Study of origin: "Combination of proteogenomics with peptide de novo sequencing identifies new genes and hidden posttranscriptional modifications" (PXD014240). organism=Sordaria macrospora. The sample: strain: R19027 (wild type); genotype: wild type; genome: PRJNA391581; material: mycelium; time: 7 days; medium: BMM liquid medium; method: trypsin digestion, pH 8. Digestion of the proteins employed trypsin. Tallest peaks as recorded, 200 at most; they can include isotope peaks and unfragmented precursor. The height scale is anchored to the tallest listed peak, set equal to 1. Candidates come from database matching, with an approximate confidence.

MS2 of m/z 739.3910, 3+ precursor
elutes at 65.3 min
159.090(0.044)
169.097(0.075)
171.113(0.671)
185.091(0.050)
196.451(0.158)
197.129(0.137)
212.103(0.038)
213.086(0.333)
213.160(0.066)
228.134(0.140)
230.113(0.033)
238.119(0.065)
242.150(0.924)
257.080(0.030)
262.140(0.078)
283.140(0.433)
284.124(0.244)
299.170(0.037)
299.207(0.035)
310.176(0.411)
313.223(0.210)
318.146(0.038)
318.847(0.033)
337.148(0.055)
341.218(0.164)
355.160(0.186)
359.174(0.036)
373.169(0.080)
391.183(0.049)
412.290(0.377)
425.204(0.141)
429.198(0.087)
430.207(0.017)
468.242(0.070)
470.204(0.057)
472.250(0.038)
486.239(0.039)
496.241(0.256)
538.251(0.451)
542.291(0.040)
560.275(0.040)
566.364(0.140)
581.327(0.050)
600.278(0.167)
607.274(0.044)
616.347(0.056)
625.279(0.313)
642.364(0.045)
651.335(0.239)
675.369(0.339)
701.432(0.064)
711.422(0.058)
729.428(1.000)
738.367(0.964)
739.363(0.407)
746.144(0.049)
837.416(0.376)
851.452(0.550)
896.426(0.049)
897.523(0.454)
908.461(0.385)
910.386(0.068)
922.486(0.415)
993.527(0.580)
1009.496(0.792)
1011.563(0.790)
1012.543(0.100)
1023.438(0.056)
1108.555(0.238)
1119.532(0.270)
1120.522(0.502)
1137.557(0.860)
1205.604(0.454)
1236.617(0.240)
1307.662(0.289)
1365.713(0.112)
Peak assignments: y2 = 310.176, y3 = 425.204, y4 = 496.241, y5 = 625.279, y7 = 851.452, y8 = 922.486, y9 = 993.527, y10 = 1108.555, y11 = 1205.604, b3 = 299.207, b4 = 412.290, b6 = 566.364, b7 = 729.428, b9 = 897.523, b10 = 1011.563, b14 = 1365.713, y5-18 = 607.274, b2-17 = 169.097, b7-18 = 711.422, a7 = 701.432, internal-PD-28 = 185.091, internal-NP = 212.103, internal-PD = 213.086, internal-PAN = 283.140, internal-PDA = 284.124, internal-PGY = 318.146, internal-PDAA = 355.160, internal-LEAD = 429.198, internal-PDAAI = 468.242, internal-PDAAIL = 581.327, internal-PGYPAN = 600.278
Top candidate: KGLLPGYPANPDAAILEADYK
ID confidence: firm, 99%
Next best: none close
Mods: none
Precursor error: -0.6 ppm
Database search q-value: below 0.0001
Source protein: Metallo-beta-lactamase domain-containing protein (SMACR_07719, A0A8S8ZB48)
Residues: 145-165
Protein's organism: Sordaria macrospora
Observed mass: 2215.151 Da
Probably co-isolated: VAAVQTAWIFEDK (2+), giving b2 = 171.113, b3 = 242.150, y2 = 262.140, b4 = 341.218, y3 = 391.183, y4 = 538.251, y5 = 651.335, y6 = 837.416, y8 = 1009.496, y9 = 1137.557, y10 = 1236.617, y11 = 1307.662